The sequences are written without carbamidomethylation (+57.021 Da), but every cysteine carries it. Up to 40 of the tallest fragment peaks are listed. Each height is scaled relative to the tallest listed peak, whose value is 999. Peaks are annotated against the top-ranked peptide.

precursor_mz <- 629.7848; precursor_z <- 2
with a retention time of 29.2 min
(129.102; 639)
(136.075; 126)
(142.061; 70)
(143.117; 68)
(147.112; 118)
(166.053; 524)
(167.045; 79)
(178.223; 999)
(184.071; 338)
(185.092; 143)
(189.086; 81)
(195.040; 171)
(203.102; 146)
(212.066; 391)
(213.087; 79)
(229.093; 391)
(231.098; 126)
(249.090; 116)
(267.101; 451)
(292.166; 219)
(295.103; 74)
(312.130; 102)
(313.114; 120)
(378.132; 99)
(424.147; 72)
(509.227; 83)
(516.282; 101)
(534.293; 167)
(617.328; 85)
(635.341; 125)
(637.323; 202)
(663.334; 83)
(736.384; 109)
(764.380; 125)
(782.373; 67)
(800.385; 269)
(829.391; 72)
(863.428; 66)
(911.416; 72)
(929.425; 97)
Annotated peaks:
166.05	y1 +M[Oxidation]
267.10	y2 +T
509.23	y4 +LE
637.32	y5 +K
800.39	y6 +Y
929.43	y7 +E
229.09	b2 +NN
863.43	b7
203.10	y2-CH4SO
249.09	y2-H2O
378.13	y3-H2O
736.38	y6-CH4SO
782.37	y6-H2O
911.42	y7-H2O
212.07	b2-NH3
312.13	b3-H2O
313.11	b3-NH3
213.09	int TE-H2O
231.10	int TE
292.17	int YK
534.29	int EYKL
136.08	immonium Y
ID: NNTEYKLETM[Oxidation]
P(correct): 99%
Modified residues: oxidation on M10
Molecular formula: C52H83N13O21S
Monoisotopic mass: 1257.5547 Da
Precursor mass error: +0.3 ppm
Matched intensity: 54%
Backbone bonds with an ion: 8 of 9
Termini: one end was not made by the enzyme
Residues whose order the peaks leave open: none

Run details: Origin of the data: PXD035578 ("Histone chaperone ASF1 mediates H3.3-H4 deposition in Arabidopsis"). Organism of origin: Arabidopsis thaliana. Sample details: strain: Col-0; method: IP-MS, 140 min gradient, Orbitrap. The peptides come from proteins digested with trypsin. Ions fragmented via HCD.